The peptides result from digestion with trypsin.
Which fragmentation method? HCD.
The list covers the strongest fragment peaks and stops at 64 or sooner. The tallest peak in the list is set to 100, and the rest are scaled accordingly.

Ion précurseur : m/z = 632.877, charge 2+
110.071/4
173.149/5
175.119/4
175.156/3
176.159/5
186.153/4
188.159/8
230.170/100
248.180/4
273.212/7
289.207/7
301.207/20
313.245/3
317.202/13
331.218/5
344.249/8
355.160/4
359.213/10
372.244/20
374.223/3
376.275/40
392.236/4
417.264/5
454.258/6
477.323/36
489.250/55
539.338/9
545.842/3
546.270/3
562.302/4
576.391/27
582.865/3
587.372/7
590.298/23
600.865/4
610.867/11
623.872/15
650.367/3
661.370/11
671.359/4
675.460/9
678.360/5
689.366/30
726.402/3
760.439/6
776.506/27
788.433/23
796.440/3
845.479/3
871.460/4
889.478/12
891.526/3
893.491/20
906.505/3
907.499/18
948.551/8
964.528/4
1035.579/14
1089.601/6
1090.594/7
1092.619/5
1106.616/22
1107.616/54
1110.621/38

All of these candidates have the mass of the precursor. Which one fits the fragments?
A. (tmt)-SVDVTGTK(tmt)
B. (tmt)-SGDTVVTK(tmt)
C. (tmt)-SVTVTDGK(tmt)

B - (tmt)-SGDTVVTK(tmt). The b and y ion matches total 6 for A, 14 for B and 4 for C.

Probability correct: 99%
Labelled peaks: 230.17 = whole tag | 289.21 = a1 | 317.20 = b1 | 374.22 = b2 | 376.28 = y1 | 477.32 = y2 | 489.25 = b3 | 562.30 = a4 | 576.39 = y3 | 590.30 = b4 | 623.87 = precursor-H2O^2 | 661.37 = a5 | 671.36 = b5-H2O | 675.46 = y4 | 689.37 = b5 | 760.44 = a6 | 776.51 = y5 | 788.43 = b6 | 889.48 = b7 | 891.53 = y6 | 948.55 = y7
Likely interfering peptide: (tmt)-AAPGAEYK(tmt) (2+), giving 372.24 = b2 | 539.34 = y2 | 726.40 = b6 | 796.44 = y5 | 893.49 = y6 | 964.53 = y7